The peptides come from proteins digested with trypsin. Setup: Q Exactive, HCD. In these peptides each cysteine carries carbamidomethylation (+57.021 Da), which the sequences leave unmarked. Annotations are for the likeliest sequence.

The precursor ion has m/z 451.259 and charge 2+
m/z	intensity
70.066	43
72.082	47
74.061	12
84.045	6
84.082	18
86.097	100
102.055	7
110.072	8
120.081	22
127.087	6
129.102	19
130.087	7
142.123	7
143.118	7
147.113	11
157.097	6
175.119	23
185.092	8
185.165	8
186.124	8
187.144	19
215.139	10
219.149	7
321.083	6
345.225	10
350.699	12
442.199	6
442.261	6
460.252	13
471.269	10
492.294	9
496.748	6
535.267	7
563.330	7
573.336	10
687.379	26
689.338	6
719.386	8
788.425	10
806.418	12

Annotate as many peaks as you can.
[(72.082, "Imm-V"), (74.061, "Imm-T"), (86.097, "Imm-L/I"), (175.119, "y1"), (187.144, "a2"), (215.139, "b2"), (345.225, "y3"), (460.252, "y4"), (573.336, "y5"), (687.379, "y6"), (788.425, "y7")]

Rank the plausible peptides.
LTNLDAVR
P(correct): 99%

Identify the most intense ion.
m/z 86.097: Imm-L/I, the immonium ion of leucine or isoleucine.

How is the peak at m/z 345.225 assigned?
The peak at m/z 345.225 is the ion y3, which here means the last 3 residues (AVR), charge 1+.

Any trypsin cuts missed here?
Missed sites: 0.